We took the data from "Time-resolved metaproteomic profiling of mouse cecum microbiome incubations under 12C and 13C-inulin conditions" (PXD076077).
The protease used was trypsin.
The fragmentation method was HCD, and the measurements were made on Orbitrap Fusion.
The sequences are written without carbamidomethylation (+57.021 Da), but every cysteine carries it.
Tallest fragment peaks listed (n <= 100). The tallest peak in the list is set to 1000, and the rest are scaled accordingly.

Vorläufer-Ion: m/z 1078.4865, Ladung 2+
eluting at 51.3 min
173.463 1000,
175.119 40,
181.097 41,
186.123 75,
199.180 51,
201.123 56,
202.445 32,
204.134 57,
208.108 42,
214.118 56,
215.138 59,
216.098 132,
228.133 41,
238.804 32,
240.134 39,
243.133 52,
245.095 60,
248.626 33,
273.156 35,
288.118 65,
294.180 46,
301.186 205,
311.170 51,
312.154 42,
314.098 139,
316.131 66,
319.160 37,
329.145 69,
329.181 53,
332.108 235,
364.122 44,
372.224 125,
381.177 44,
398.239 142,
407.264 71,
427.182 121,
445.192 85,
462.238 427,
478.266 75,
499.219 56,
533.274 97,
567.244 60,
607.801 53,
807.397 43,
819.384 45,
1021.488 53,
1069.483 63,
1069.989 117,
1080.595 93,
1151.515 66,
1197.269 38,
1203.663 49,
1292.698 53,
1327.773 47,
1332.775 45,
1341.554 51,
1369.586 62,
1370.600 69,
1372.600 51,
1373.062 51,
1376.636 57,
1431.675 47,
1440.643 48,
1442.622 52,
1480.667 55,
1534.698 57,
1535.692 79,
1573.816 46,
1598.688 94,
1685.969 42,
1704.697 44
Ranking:
- EDTVISAASCTTNCLAPM(+15.99)AK	high, 90%
Mods: oxidation on M18
Monoisotopic mass: 2154.9595 Da
Intensity explained: 30%
Backbone bonds with an ion: 6 of 19
Observed mass: 2154.958 Da
Peak labels: [(462.238, "y_4"), (301.186, "y_3-CH4SO"), (398.239, "y_4-CH4SO"), (427.182, "b_4-H2O"), (1069.989, "p-H2O 2+ iso1"), (533.274, "y_5"), (1598.688, "y_15"), (445.192, "b_4"), (1535.692, "y_15-CH4SO iso1"), (1370.600, "y_12 iso1"), (316.131, "int(APM(+15.99))"), (1069.483, "p-H2O 2+"), (1369.586, "y_12"), (1534.698, "y_15-CH4SO"), (201.123, "y_2-NH3"), (1021.488, "y_9")]